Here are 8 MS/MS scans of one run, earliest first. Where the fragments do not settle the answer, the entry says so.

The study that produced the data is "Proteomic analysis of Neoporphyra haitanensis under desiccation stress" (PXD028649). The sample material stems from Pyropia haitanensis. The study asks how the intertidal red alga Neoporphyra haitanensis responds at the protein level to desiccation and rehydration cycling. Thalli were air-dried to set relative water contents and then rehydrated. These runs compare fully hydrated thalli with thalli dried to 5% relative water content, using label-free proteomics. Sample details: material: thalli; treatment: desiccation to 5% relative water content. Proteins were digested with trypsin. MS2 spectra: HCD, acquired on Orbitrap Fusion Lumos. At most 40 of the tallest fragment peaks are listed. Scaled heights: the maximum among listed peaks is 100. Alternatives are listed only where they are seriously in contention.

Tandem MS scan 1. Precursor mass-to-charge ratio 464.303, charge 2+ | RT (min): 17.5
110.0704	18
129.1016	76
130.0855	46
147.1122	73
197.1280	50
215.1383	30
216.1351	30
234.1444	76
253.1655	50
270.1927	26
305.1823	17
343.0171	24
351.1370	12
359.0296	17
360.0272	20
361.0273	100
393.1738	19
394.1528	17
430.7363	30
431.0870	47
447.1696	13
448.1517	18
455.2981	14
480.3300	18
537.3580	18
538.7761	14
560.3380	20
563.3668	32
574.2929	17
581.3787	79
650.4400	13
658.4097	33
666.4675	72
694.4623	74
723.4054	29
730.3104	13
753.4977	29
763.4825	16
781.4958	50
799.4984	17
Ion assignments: 581.3787 [b5] | 129.1016 [y1-H2O] | 234.1444 [y2] | 694.4623 [b6] | 147.1122 [y1] | 666.4675 [a6] | 781.4958 [b7] | 253.1655 [b2-NH3] | 197.1280 [internal-LT-H2O] | 130.0855 [y1-NH3] | 658.4097 [y6] | 563.3668 [b5-H2O] | 216.1351 [y2-H2O] | 215.1383 [internal-LT] | 753.4977 [a7] | 270.1927 [b2] | 480.3300 [b4] | 763.4825 [b7-H2O] | 455.2981 [precursor-H2O 2+]
Proposed sequence: LRPLTLSK
ID confidence: secure
Next best: none close
Molecular formula: C42H78N12O11 | Calculated monoisotopic mass: 926.5913 Da | Bonds covered: 5 of 7

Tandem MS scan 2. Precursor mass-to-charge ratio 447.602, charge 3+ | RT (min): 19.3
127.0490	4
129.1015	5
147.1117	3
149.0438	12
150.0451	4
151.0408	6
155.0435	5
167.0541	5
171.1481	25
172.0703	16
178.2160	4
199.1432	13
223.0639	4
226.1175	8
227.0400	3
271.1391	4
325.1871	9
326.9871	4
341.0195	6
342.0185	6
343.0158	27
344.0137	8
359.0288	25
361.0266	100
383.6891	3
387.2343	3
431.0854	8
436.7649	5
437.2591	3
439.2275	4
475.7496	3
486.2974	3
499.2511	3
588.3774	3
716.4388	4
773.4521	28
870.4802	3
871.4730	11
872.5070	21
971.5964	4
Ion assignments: no ion series assigned
Proposed sequence: unidentified

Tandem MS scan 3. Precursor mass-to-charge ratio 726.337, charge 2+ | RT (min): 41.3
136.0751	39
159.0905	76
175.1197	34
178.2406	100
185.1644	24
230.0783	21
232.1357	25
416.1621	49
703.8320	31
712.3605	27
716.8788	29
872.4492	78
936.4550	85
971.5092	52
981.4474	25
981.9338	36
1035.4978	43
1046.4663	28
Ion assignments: 936.4550 [y8] | 872.4492 [y8-CH4SO] | 159.0905 [Imm-W] | 416.1621 [b3] | 1035.4978 [y9] | 175.1197 [y1] | 230.0783 [b2]
Proposed sequence: NDWVTDDM[+15.9949]ILGR via the M+1 peak
ID confidence: favoured
Next best: none close

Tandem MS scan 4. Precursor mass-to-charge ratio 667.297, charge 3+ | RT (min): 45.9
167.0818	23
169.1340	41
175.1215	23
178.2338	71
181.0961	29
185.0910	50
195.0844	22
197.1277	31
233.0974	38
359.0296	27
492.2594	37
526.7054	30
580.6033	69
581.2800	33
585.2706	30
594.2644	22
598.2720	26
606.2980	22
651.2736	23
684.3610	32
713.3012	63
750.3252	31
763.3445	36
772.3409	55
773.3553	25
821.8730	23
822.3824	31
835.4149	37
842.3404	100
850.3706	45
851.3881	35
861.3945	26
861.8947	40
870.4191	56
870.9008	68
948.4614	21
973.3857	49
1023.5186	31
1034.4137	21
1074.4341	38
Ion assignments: 580.6033 [y16 3+] | 772.3409 [y14 2+] | 861.8947 [y16-NH3 2+] | 233.0974 [a2] | 835.4149 [y8] | 492.2594 [y4] | 763.3445 [y14-H2O 2+] | 861.3945 [y16-H2O 2+] | 175.1215 [y1] | 651.2736 [y12 2+] | 821.8730 [y15 2+] | 606.2980 [y5]
Proposed sequence: EMPVLEDAEIGATNPYGR with a calcium ion in place of two protons (+37.947 Da) (unlocalised)
ID confidence: uncertain
Next best: none close

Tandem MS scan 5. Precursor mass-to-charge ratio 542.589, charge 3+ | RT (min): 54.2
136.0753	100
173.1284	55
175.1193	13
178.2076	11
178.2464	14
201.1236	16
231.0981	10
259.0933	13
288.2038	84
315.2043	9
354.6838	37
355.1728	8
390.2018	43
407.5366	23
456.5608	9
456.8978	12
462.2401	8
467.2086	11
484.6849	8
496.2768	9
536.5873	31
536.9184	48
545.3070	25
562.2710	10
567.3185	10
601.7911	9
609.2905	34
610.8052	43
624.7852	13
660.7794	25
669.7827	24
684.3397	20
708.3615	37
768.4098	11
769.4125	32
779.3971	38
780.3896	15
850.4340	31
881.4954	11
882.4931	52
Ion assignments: 288.2038 [y2] | 536.9184 [precursor-NH3 3+] | 610.8052 [y12 2+] | 769.4125 [y8-NH3] | 536.5873 [precursor-H2O 3+] | 545.3070 [y5] | 407.5366 [y12 3+] | 684.3397 [y13 2+] | 175.1193 [y1] | 259.0933 [b2] | 456.8978 [y13 3+ iso1] | 231.0981 [a2] | 562.2710 [y11 2+] | 456.5608 [y13 3+] | 601.7911 [y12-H2O 2+]
Proposed sequence: EEFPAEVGALAADLR with a calcium ion in place of two protons (+37.947 Da) (unlocalised)
ID confidence: uncertain
Next best: none close

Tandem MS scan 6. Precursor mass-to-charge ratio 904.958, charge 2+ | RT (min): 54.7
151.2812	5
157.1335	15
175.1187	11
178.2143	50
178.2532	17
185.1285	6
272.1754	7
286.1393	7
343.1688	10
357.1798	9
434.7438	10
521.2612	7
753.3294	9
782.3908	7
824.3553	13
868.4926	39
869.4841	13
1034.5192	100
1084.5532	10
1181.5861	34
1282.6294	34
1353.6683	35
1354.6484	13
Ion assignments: 1034.5192 [y10] | 1353.6683 [y13] | 1282.6294 [y12] | 1181.5861 [y11] | 157.1335 [a2] | 175.1187 [y1] | 357.1798 [b4] | 753.3294 [y7] | 286.1393 [internal-IGD] | 185.1285 [b2]
Proposed sequence: AIGDVATFPLAMTGGMTR
ID confidence: probable
Next best: none close
Molecular formula: C78H129N21O24S2 | Calculated monoisotopic mass: 1807.8961 Da | Bonds covered: 8 of 17

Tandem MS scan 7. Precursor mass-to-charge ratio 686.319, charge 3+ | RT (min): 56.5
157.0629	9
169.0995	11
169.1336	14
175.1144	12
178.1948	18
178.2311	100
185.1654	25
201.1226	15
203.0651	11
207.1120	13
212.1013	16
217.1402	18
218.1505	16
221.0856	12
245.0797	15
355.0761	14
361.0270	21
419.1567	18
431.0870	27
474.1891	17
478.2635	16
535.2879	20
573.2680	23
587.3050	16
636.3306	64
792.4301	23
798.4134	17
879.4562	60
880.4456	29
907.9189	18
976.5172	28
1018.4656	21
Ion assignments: 636.3306 [y6] | 879.4562 [y9] | 792.4301 [y8] | 535.2879 [y5] | 419.1567 [b4-H2O] | 478.2635 [y4] | 218.1505 [y2] | 201.1226 [y2-NH3] | 203.0651 [b2]
Proposed sequence: SDFSFLFDAM[+15.9949]SGVTGPYAK via the M+1 peak
ID confidence: probable
Next best: none close
Molecular formula: C94H134N20O30S | Calculated monoisotopic mass: 2054.9295 Da | Bonds covered: 7 of 18

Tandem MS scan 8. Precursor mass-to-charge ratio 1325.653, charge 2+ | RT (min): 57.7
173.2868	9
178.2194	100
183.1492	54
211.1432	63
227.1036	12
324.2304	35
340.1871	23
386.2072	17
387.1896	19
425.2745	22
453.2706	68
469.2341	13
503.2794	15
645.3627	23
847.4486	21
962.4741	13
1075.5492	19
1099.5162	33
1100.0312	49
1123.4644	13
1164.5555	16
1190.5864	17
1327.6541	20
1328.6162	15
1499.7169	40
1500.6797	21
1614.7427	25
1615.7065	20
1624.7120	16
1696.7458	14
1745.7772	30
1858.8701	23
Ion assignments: 453.2706 [b4] | 211.1432 [b2] | 183.1492 [a2] | 1499.7169 [y14] | 324.2304 [b3] | 1099.5162 [y20 2+] | 1745.7772 [y16] | 1614.7427 [y15] | 340.1871 [internal-IEP] | 645.3627 [y6] | 1858.8701 [y17] | 425.2745 [a4] | 847.4486 [y8] | 1327.6541 [y12] | 1075.5492 [y10] | 387.1896 [y3-NH3] | 386.2072 [y3-H2O] | 1190.5864 [y11] | 503.2794 [y4] | 962.4741 [y9] | 227.1036 [internal-EP]
Proposed sequence: PIIEPEILMDGDHDIDTTAAVQEK
ID confidence: secure
Next best: none close
Molecular formula: C114H184N28O42S | Calculated monoisotopic mass: 2649.2844 Da | Bonds covered: 14 of 23